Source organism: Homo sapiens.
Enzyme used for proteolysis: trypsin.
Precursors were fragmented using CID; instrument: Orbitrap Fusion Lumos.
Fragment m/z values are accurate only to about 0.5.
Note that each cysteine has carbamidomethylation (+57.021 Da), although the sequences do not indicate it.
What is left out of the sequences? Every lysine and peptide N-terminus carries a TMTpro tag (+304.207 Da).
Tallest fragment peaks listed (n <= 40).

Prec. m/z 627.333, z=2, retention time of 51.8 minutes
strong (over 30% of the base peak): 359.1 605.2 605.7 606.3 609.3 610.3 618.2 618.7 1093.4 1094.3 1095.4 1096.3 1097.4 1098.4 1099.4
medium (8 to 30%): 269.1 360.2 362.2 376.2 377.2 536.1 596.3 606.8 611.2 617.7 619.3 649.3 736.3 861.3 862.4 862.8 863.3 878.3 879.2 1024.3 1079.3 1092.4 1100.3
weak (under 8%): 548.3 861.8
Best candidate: ACLSGGTQR (prob. 0.90)
Calculated monoisotopic mass: 1252.6519 Da
Species: Homo sapiens
Measured neutral mass: 1252.651 Da
Assigned peaks:
- y6, 605.2
- precursor-H2O 2+, 618.2
- y8, 878.3
- b4, 736.3
- b1, 376.2
- b8, 1079.3
- y8 isotope, 879.2
- b2, 536.1
- b3, 649.3
- y8-NH3, 861.3